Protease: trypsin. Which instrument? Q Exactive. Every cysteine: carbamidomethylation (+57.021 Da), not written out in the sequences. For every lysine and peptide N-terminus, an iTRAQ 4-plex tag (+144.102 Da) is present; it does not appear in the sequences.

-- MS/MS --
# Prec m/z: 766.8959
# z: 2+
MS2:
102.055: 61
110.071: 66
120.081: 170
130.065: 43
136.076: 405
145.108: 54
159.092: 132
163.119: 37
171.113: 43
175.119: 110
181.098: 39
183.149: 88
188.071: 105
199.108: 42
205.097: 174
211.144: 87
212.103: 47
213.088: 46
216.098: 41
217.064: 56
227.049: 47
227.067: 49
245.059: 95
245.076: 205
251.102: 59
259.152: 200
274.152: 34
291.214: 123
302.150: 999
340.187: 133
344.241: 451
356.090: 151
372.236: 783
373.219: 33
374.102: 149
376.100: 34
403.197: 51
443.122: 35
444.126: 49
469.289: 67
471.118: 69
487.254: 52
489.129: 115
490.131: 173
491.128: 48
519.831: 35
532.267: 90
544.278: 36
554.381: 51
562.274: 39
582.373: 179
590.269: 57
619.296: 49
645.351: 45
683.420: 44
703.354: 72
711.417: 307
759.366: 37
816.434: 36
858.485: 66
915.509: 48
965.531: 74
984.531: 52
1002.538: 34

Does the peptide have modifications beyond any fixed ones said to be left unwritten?
No modification to report.

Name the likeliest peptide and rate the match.
#1 GGIPLEFGSQTPW: firm

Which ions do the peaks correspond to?
205.097,y1
302.150,y2
403.197,y3
259.152,b2
372.236,b3
469.289,b4
582.373,b5
711.417,b6
858.485,b7
915.509,b8
1002.538,b9
984.531,b9-18
344.241,a3
554.381,a5
683.420,a6
171.113,GI internal
181.098,TP-18 internal
183.149,IP-28 internal
199.108,TP internal
211.144,IP internal
216.098,SQ internal
340.187,PLE internal
487.254,PLEF internal
544.278,PLEFG internal
102.055,immonium E
120.081,immonium F
159.092,immonium W
145.108,cleaved tag